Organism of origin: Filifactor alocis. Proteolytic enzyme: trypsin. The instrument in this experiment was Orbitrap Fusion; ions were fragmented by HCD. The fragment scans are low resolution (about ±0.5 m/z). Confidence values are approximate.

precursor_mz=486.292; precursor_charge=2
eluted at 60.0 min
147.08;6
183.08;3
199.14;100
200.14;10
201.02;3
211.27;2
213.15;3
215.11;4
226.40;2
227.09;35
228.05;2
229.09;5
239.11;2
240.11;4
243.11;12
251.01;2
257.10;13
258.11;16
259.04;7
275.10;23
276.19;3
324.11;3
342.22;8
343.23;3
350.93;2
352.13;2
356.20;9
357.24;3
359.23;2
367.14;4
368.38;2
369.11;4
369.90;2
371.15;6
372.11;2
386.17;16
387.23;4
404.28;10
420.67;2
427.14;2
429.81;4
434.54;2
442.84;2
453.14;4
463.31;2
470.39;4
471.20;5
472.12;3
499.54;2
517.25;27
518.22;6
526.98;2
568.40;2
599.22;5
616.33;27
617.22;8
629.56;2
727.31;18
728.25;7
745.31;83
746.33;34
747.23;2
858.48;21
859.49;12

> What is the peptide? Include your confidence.
LLEVLEQK (confidence 99%)

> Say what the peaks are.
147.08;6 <y1>
183.08;3 <unassigned>
199.14;100 <a2>
200.14;10 <unassigned>
201.02;3 <unassigned>
211.27;2 <unassigned>
213.15;3 <unassigned>
215.11;4 <unassigned>
226.40;2 <unassigned>
227.09;35 <b2>
228.05;2 <unassigned>
229.09;5 <unassigned>
239.11;2 <unassigned>
240.11;4 <unassigned>
243.11;12 <unassigned>
251.01;2 <unassigned>
257.10;13 <y2-H2O>
258.11;16 <y2-NH3>
259.04;7 <unassigned>
275.10;23 <y2>
276.19;3 <unassigned>
324.11;3 <unassigned>
342.22;8 <unassigned>
343.23;3 <unassigned>
350.93;2 <unassigned>
352.13;2 <unassigned>
356.20;9 <b3>
357.24;3 <b3 isotope>
359.23;2 <unassigned>
367.14;4 <unassigned>
368.38;2 <unassigned>
369.11;4 <unassigned>
369.90;2 <unassigned>
371.15;6 <unassigned>
372.11;2 <unassigned>
386.17;16 <y3-H2O>
387.23;4 <unassigned>
404.28;10 <y3>
420.67;2 <unassigned>
427.14;2 <unassigned>
429.81;4 <y7++>
434.54;2 <unassigned>
442.84;2 <unassigned>
453.14;4 <unassigned>
463.31;2 <unassigned>
470.39;4 <unassigned>
471.20;5 <unassigned>
472.12;3 <unassigned>
499.54;2 <unassigned>
517.25;27 <y4>
518.22;6 <y4 isotope>
526.98;2 <unassigned>
568.40;2 <b5>
599.22;5 <y5-NH3>
616.33;27 <y5>
617.22;8 <y5 isotope>
629.56;2 <unassigned>
727.31;18 <y6-H2O>
728.25;7 <y6-H2O isotope>
745.31;83 <y6>
746.33;34 <y6 isotope>
747.23;2 <unassigned>
858.48;21 <y7>
859.49;12 <y7 isotope>

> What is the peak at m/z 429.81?
Identity of m/z 429.81: y7++ - the last 7 residues (LEVLEQK), charge 2+.

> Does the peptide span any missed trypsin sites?
No, none.

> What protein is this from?
Glutamate--tRNA ligase (gltX, D6GU14), residues 414 to 421.